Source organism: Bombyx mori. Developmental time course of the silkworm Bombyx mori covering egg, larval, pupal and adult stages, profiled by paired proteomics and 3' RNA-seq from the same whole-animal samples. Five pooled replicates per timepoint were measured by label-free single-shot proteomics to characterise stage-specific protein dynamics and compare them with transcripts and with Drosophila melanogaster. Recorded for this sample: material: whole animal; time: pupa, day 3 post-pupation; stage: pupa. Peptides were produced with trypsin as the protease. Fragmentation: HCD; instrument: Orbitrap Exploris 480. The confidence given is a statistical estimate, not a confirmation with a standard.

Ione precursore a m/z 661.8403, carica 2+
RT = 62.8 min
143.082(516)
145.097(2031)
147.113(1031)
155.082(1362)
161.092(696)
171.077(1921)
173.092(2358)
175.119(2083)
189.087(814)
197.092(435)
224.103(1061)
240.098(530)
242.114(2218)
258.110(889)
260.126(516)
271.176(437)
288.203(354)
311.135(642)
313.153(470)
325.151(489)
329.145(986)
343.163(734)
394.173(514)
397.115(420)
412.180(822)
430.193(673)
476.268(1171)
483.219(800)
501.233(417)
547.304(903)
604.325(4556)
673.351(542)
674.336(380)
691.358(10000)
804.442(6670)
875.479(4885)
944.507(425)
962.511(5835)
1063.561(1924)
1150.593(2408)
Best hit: ATSTSALSGAGMLR
Posterior probability: 99%
Formula: C53H95N17O20S
Monoisotopic mass: 1321.6660 Da
Error: +0.0 ppm
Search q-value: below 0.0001
Source protein: PX domain-containing protein (A0A8R2C8T5)
Taxon: Bombyx mori
Precursor neutral mass: 1321.666 Da
Order not shown by the fragments: A1-T2, G11-M12
Peak annotations:
143.082(516) <?>
145.097(2031) <a(2)>
147.113(1031) <?>
155.082(1362) <b(2)-H2O>
161.092(696) <internal TS-CO>
171.077(1921) <internal TS-H2O>
173.092(2358) <b(2)>
175.119(2083) <y(1)>
189.087(814) <internal TS>
197.092(435) <?>
224.103(1061) <?>
240.098(530) <?>
242.114(2218) <b(3)-H2O>
258.110(889) <?>
260.126(516) <b(3)>
271.176(437) <y(2)-NH3>
288.203(354) <y(2)>
311.135(642) <?>
313.153(470) <?>
325.151(489) <?>
329.145(986) <?>
343.163(734) <b(4)-H2O>
394.173(514) <?>
397.115(420) <?>
412.180(822) <?>
430.193(673) <b(5)-H2O>
476.268(1171) <y(4)>
483.219(800) <?>
501.233(417) <b(6)-H2O>
547.304(903) <y(5)>
604.325(4556) <y(6)>
673.351(542) <y(7)-H2O>
674.336(380) <y(7)-NH3>
691.358(10000) <y(7)>
804.442(6670) <y(8)>
875.479(4885) <y(9)>
944.507(425) <y(10)-H2O>
962.511(5835) <y(10)>
1063.561(1924) <y(11)>
1150.593(2408) <y(12)>